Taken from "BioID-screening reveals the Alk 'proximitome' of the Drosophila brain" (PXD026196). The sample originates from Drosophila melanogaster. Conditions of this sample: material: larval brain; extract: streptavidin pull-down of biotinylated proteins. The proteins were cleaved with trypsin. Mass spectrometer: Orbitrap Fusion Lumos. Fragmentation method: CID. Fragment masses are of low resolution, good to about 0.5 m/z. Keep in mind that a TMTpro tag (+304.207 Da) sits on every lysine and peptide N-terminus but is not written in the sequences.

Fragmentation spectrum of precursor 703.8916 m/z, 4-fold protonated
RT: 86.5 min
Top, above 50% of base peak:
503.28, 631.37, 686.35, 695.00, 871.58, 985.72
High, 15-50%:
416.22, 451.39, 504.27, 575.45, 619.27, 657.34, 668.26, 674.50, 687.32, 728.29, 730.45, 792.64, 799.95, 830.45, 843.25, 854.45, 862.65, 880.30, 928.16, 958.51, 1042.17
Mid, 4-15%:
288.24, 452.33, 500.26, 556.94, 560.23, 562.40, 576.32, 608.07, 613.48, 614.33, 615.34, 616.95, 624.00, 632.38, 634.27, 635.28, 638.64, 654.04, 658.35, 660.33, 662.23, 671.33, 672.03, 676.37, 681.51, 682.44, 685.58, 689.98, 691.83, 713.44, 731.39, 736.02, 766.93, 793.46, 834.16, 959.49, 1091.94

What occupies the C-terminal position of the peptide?
Arginine, i.e. R.

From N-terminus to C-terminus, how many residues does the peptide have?
Length: 22 residues.

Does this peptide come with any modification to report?
Negative.

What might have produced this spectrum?
#1 LQVEHTVTEEITGIDLVQSQIR (prob. 99%)

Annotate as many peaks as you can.
288.24  y2
416.22  y3
503.28  y4
631.37  y5
730.45  y6
958.51  y8
672.03  y12^2+
671.33  b9^2+
736.02  b10^2+
792.64  b11^2+
843.25  b12^2+
871.58  b13^2+
928.16  b14^2+
985.72  b15^2+
1042.17  b16^2+
713.44  y6-NH3
862.65  b13-H2O^2+
504.27  y4 iso1
632.38  y5 iso1
731.39  y6 iso1
959.49  y8 iso1

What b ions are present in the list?
b9, b10, b11, b12, b13, b14, b15 and b16.